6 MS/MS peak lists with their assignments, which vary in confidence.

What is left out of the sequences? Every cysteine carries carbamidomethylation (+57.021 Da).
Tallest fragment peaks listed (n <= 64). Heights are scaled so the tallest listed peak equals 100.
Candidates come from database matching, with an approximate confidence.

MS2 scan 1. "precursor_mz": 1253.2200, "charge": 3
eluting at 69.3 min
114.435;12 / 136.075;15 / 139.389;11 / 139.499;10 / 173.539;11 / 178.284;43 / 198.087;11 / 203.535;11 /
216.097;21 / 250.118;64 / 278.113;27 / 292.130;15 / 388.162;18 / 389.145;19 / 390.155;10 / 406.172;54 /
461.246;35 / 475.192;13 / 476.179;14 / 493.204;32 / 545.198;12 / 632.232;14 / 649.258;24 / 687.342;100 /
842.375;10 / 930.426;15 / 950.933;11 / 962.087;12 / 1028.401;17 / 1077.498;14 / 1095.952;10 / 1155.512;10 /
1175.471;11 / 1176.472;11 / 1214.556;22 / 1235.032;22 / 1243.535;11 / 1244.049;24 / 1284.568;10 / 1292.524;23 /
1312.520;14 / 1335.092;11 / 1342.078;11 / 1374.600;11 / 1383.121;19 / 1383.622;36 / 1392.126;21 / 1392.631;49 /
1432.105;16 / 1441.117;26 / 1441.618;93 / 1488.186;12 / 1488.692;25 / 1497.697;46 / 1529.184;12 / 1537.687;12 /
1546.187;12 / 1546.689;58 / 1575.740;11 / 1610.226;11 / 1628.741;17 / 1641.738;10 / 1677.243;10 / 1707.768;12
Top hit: NYQSSSPLPTVGSSYSSPDYSLQHFSSS[Phospho]PESQAR
Probability: 75%
Could also be: NYQSSSPLPTVGSSYSSPDYSLQHFSS[Phospho]SPESQAR (10%); NYQSSSPLPTVGSSYSSPDYSLQHFS[Phospho]SSPESQAR (5%)
Same sequence; the site is what is uncertain.
From protein: Tensin-1 (TNS1, Q9HBL0)
Assigned peaks (first sequence):
- 136.075: Y immonium
- 198.087: internal QS-H2O
- 216.097: internal QS
- 250.118: a2
- 278.113: b2
- 292.130: internal YQ
- 388.162: b3-H2O
- 389.145: b3-NH3
- 406.172: b3
- 461.246: y4
- 475.192: b4-H2O
- 476.179: b4-NH3
- 493.204: b4
- 649.258: b6-H2O
- 687.342: y6
- 930.426: y9-H3PO4
- 1028.401: y9
- 1077.498: y10-H3PO4
- 1175.471: y10
- 1176.472: y10 13C
- 1243.535: y23-H3PO4++
- 1292.524: y23++
- 1312.520: y11
- 1342.078: y24++
- 1392.126: y26-H3PO4++
- 1392.631: y26-H3PO4++ 13C
- 1432.105: y26-H2O++
- 1441.117: y26++
- 1546.187: y28++

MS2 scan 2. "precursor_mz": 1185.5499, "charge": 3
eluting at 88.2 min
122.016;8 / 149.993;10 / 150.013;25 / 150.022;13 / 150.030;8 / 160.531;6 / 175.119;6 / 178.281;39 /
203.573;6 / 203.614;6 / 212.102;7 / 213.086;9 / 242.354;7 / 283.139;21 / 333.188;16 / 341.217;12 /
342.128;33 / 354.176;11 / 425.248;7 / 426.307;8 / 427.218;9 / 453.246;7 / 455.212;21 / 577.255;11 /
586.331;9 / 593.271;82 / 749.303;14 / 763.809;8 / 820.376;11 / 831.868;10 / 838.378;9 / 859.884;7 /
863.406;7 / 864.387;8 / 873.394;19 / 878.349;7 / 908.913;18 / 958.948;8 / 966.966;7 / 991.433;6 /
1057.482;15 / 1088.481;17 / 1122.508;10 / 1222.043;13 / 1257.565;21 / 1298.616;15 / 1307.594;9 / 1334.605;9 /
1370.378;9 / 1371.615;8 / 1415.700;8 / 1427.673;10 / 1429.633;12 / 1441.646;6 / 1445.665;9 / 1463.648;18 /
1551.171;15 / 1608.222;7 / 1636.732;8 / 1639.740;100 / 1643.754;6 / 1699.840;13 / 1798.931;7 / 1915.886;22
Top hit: LGLGIDEDEVAAEEPNAAVPDEIPPLEGDEDASR + a sodium ion in place of a proton (+21.982 Da) (site open)
Probability: 90%
From protein: Heat shock protein HSP 90-beta (HSP90AB1, P08238)
Assigned peaks:
- 175.119: y1
- 212.102: internal PN
- 213.086: internal PD
- 283.139: internal PNA
- 333.188: y3
- 341.217: b4
- 342.128: internal PDE
- 354.176: internal PNAA
- 453.246: internal PNAAV
- 455.212: internal PDEI
- 577.255: y5
- 593.271: y11++
- 749.303: y7
- 820.376: y15++
- 878.349: y8
- 991.433: y9
- 1088.481: y10
- 1222.043: y23++
- 1257.565: y24++
- 1298.616: y12
- 1334.605: b13
- 1371.615: y26++
- 1427.673: y13
- 1463.648: b14
- 1551.171: y29++
- 1639.740: y15
- 1915.886: b19

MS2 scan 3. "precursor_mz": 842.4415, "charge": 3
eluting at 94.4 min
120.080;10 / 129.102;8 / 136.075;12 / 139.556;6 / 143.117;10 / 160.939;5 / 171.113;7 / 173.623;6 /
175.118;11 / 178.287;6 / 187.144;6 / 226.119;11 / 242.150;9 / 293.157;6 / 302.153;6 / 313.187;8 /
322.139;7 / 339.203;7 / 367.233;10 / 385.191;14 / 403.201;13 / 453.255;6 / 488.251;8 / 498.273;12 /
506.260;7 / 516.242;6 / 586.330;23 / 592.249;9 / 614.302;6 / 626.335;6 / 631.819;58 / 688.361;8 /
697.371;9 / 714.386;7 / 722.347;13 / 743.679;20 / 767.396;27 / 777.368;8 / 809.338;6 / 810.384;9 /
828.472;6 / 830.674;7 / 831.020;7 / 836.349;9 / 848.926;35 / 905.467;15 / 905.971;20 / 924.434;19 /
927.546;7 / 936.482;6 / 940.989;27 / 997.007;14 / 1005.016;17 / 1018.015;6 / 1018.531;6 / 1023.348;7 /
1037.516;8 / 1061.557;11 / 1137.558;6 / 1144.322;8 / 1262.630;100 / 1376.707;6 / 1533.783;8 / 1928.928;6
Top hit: GLMTLQALYGTIPQIFGKGECAR isolated at M+1
Probability: 99%
From protein: Vacuolar protein sorting-associated protein 33A (VPS33A, Q96AX1)
Assigned peaks:
- 120.080: F immonium
- 136.075: Y immonium
- 143.117: a2
- 171.113: b2
- 175.118: y1
- 226.119: internal PQ
- 242.150: internal LQ
- 302.153: b3
- 313.187: internal LQA
- 322.139: internal YGT
- 339.203: internal IPQ
- 385.191: b4-H2O
- 403.201: b4
- 498.273: b5-H2O
- 592.249: y5
- 626.335: b6-H2O
- 631.819: y11++
- 688.361: y12++
- 697.371: b7-H2O
- 767.396: y14++
- 777.368: y7
- 848.926: y15++
- 905.467: y16++
- 905.971: y16++ 13C
- 924.434: y8
- 940.989: y17++
- 1005.016: y18++
- 1037.516: y9
- 1061.557: y19++
- 1262.630: y11
- 1533.783: y14

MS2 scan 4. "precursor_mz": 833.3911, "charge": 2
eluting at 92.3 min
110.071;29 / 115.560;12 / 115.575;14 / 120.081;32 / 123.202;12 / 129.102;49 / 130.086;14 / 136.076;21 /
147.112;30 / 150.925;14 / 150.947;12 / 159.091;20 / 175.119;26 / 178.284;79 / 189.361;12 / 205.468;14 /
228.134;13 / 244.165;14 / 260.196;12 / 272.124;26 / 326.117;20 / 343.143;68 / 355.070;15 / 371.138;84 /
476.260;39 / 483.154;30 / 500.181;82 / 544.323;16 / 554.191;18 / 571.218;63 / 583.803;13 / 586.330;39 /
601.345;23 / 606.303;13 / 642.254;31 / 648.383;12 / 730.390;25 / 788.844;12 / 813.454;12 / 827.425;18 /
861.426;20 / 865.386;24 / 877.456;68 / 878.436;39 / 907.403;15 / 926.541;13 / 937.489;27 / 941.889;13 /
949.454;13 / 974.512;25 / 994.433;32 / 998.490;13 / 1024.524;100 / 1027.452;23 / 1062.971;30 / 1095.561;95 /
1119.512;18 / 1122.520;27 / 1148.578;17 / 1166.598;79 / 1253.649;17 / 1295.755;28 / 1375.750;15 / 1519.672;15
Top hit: CN[Ammonia-loss]LEAAFFEGHFLK
Probability: 75%
Assigned peaks:
- 110.071: H immonium
- 120.081: F immonium
- 129.102: y1-H2O
- 130.086: y1-NH3
- 147.112: y1
- 260.196: y2
- 272.124: internal EAA
- 343.143: a3
- 371.138: b3
- 483.154: b4-NH3
- 500.181: b4
- 544.323: y4
- 554.191: b5-NH3
- 571.218: b5
- 583.803: y10++
- 601.345: y5
- 642.254: b6
- 730.390: y6
- 877.456: y7
- 1024.524: y8
- 1095.561: y9
- 1148.578: y10-H2O
- 1166.598: y10
- 1519.672: b13

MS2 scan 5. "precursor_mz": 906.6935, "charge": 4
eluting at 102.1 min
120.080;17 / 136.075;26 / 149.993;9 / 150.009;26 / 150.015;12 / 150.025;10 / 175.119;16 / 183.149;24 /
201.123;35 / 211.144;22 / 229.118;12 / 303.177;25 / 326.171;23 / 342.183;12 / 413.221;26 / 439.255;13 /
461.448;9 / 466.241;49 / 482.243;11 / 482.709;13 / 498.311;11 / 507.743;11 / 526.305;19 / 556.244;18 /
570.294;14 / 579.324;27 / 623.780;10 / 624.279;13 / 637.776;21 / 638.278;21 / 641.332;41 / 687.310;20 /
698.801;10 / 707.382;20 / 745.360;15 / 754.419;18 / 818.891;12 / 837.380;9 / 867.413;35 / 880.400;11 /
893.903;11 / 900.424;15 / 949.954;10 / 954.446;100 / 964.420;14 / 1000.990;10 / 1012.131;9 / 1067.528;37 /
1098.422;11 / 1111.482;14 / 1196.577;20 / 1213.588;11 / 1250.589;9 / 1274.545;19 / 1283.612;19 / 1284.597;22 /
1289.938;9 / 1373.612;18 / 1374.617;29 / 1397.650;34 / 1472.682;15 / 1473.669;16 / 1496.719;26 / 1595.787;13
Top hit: DLPLMALPPCHALCQFYVVNSELSCQLYQR isolated at M+1
Probability: 98%
From protein: Thymidylate synthase (TYMS, P04818)
Assigned peaks:
- 120.080: F immonium
- 136.075: Y immonium
- 175.119: y1
- 183.149: internal LP-CO
- 201.123: a2
- 211.144: internal LP
- 229.118: b2
- 303.177: y2
- 326.171: b3
- 342.183: internal PLM
- 413.221: internal PLMA
- 439.255: b4
- 466.241: y3
- 526.305: internal PLMAL
- 570.294: b5
- 579.324: y4
- 641.332: b6
- 707.382: y5
- 754.419: b7
- 867.413: y6
- 954.446: y7
- 1067.528: y8
- 1196.577: y9
- 1283.612: y10
- 1397.650: y11
- 1496.719: y12
- 1595.787: y13

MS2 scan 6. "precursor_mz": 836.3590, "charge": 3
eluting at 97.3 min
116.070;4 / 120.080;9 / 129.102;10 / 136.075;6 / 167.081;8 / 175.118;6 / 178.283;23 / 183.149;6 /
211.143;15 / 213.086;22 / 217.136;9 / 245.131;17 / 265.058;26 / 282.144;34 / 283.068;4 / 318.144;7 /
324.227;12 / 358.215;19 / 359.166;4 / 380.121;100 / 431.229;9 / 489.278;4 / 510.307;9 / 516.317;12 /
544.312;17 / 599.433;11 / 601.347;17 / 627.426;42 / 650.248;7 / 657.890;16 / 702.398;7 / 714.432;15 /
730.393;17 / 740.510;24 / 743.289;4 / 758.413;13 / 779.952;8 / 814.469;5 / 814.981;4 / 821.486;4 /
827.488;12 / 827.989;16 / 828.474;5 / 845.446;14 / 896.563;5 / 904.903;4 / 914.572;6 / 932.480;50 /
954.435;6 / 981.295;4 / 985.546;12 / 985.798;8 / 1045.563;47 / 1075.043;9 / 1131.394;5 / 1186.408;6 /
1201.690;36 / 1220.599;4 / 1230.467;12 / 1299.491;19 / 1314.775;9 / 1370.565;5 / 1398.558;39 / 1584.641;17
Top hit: GYPLLWPAPCCSCHSELVPS[Phospho]P
Probability: 90%
From protein: Integral membrane protein GPR137 (GPR137, Q96N19)
Assigned peaks:
- 116.070: y1
- 136.075: Y immonium
- 265.058: y2-H2O
- 282.144: y3-H3PO4
- 283.068: y2
- 318.144: b3
- 324.227: internal PLL
- 380.121: y3
- 431.229: b4
- 510.307: internal PLLW
- 516.317: a5
- 544.312: b5
- 702.398: a6
- 730.393: b6

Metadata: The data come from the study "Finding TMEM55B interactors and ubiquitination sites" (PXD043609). The sample originates from Homo sapiens. Sample conditions: strain: U2OS; material: cells; genotype: overexpression of TMEM55B-GFP; extract: GFP immunoprecipitation, gel bands. Digestion of the proteins employed trypsin. These are HCD spectra acquired on Orbitrap Fusion Lumos.